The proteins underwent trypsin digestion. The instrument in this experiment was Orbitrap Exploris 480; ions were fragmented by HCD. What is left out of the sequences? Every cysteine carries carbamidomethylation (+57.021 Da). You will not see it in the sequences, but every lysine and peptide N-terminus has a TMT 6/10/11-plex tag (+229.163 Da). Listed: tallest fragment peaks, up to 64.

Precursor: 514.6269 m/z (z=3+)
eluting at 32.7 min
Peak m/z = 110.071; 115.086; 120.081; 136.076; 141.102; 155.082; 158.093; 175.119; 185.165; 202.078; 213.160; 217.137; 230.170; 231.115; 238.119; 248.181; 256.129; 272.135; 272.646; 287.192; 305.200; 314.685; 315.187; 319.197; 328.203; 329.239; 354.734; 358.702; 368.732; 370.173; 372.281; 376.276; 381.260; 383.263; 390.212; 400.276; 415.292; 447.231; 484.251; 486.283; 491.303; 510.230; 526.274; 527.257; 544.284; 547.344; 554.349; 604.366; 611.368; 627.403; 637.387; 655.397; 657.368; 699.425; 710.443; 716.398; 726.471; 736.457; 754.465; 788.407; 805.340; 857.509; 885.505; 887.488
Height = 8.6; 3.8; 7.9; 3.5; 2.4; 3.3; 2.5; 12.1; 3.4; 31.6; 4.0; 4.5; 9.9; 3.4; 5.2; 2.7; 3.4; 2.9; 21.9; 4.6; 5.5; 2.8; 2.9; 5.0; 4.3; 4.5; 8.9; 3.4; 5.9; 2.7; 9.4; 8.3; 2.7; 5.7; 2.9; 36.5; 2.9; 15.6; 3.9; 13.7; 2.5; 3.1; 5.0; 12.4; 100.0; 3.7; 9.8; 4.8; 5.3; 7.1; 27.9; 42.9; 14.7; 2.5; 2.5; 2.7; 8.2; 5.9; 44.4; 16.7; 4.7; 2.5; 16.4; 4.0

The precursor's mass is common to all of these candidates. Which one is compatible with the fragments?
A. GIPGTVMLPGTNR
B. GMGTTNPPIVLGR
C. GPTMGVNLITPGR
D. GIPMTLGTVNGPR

Candidate A. For the b and y ions, the match counts are 13 for A, 2 for B, 2 for C and 3 for D.

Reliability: 99%
Annotation: internal-PG = 155.082 | y1-NH3 = 158.093 | y1 = 175.119 | tag ion = 230.170 | internal-VM = 231.115 | internal-PGT-H2O = 238.119 | internal-PGT = 256.129 | y2-NH3 = 272.135 | y5(2+) = 272.646 | b1 = 287.192 | internal-PGTN = 370.173 | a2 = 372.281 | y3 = 390.212 | b2 = 400.276 | y4 = 447.231 | y5-H2O = 526.274 | y5-NH3 = 527.257 | y5 = 544.284 | b4 = 554.349 | a5 = 627.403 | b5-H2O = 637.387 | b5 = 655.397 | y6 = 657.368 | a6 = 726.471 | b6-H2O = 736.457 | b6 = 754.465 | y7 = 788.407 | a7 = 857.509 | b7 = 885.505